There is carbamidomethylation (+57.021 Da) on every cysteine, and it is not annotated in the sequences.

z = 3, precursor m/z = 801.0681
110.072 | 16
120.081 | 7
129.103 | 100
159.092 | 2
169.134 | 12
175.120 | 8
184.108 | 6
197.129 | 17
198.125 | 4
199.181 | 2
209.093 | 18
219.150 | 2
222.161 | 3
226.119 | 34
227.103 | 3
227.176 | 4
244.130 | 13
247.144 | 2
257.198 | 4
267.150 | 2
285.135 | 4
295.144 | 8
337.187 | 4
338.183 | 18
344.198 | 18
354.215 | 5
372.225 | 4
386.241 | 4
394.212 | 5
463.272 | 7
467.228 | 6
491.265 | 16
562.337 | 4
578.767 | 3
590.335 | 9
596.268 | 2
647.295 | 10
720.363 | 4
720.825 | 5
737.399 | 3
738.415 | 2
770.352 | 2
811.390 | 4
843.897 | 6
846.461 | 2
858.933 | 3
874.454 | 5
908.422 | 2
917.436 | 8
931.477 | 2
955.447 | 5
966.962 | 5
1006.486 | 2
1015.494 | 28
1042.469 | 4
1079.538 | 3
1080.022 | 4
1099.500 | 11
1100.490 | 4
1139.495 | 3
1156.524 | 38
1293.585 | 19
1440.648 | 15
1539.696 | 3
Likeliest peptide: DKKPVFFVFHGGSGSSKEEYR
How sure: 99%
Intensity explained: 68%; Cleavages seen: 17 of 20; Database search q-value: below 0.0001; Residues the ladder does not order: D1-K2, G14-S15, S16-K17
Peak annotations: y11 1156.524, b2-H2O 226.119, y18^2 1015.494, y12 1293.585, y2 338.183, int PVF 344.198, int PV 197.129, int PVFF 491.265, immonium H 110.072, y13 1440.648, b2 244.130, int PV-CO 169.134, y10 1099.500, y12^2 647.295, int PVFFV 590.335, y1 175.120, int FF 295.144, y16^2 917.436, immonium F 120.081, y3 467.228, y15^2 843.897, int VFF 394.212, y17^2 966.962, b3-H2O 354.215, y13^2 720.825, y8 955.447, int KK 257.198, b3 372.225, y6 811.390, y9 1042.469, int FH 285.135, int PVFFVF 737.399, y11^2 578.767, b2-NH3 227.103, y11-NH3 1139.495, y19^2 1079.538, int VF 247.144, int VF-CO 219.150, y14^2 770.352, y16-H2O^2 908.422, y18-H2O^2 1006.486, y4 596.268, int FF-CO 267.150

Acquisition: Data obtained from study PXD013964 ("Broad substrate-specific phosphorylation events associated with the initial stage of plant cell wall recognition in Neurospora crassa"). Species: Neurospora crassa. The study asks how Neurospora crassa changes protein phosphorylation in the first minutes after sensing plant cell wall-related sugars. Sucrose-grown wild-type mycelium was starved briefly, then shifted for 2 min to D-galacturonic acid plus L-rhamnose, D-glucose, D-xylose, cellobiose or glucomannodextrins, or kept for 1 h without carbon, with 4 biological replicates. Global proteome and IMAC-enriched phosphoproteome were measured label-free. Conditions of this sample: strain: FGSC 2489; genotype: wild type; medium: Vogel's salts, pre-grown on 2% sucrose; treatment: cellobiose; dose: 0.5%; time: 2 minute. Peptides were produced with trypsin as the protease. Run on Q Exactive.